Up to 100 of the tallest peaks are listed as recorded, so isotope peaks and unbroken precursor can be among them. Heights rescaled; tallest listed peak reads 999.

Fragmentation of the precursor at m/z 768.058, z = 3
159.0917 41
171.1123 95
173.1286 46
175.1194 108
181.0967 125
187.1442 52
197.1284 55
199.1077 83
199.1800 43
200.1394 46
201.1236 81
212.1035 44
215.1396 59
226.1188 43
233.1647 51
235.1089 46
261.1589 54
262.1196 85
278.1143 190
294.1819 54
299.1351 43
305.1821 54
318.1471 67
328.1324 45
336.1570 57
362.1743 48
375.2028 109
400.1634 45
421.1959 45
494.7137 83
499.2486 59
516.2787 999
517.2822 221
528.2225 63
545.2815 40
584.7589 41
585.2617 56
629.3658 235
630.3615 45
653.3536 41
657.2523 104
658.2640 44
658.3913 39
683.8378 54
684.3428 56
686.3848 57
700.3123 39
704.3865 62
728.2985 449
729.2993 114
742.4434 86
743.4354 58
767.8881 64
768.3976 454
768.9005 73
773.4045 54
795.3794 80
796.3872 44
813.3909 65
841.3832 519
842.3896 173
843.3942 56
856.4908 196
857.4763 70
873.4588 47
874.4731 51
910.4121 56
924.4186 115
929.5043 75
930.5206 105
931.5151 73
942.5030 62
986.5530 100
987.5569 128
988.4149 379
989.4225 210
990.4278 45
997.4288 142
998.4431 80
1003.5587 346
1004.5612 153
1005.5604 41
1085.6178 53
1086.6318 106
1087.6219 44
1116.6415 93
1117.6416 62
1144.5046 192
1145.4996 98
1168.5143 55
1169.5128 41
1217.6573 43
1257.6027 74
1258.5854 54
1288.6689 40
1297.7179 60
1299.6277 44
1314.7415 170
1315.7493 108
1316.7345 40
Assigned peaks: y3 +SAK = 305.18 | y5 +PN = 516.28 | y6 +I = 629.37 | y7 +L = 742.44 | y8 +N = 856.49 | y9 +F = 1003.56 | y10 +I = 1116.64 | y12 +PT = 1314.74 | b3 +FDH = 400.16 | b5 +GA = 528.22 | b7 +EA = 728.30 | b8 +I = 841.38 | b8++ = 421.20 | b9 +M[+15.9949] = 988.41 | b9++ = 494.71 | y2-H2O = 200.14 | y2-NH3 = 201.12 | y5-NH3 = 499.25 | y12-NH3 = 1297.72 | b9-CH4SO = 924.42 | b11-H2O = 1168.51 | b11-H2O++ = 584.76 | a2 = 235.11 | a8 = 813.39 | int. PT-CO = 171.11 | int. PT-H2O = 181.10 | int. TI-CO = 187.14 | int. TI-H2O = 197.13 | int. PT = 199.11 | int. PN = 212.10 | int. TI = 215.14 | int. IF-CO = 233.16 | int. IF = 261.16 | int. FN = 262.12 | int. PNS = 299.14 | int. IFN = 375.20 | int. PTIFNL = 686.38 | y5 isotope = 517.28 | b11-H2O++ isotope = 585.26 | b7 isotope = 729.30 | b8 isotope = 842.39 | b8 2nd isotope = 843.39 | b9 isotope = 989.42 | b9 2nd isotope = 990.43 | y9 isotope = 1004.56 | y9 2nd isotope = 1005.56 | y10 isotope = 1117.64 | b11-H2O isotope = 1169.51 | y12 isotope = 1315.75
Top candidate: FDHGAEAIM[+15.9949]PTIFNLIPNSAK - high, 99%
Chemical formula: C104H160N26O31S | Monoisotopic mass: 2301.1464 Da | Share of listed intensity explained: 63% | Cleavages seen: 12 of 20 | Protein: CLIP-associating protein 1 (CLASP1, Q7Z460) | Position in protein: 403-423 | Taxon: Homo sapiens | Stretches of unproven order: F1-H3, G4-A5, E6-A7, P10-T11, P17-N18, S19-K21

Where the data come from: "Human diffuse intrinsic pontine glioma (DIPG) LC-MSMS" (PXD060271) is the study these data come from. Sample: Homo sapiens. Digestion protease: trypsin. Fragment spectra were generated by HCD and measured on Q Exactive HF.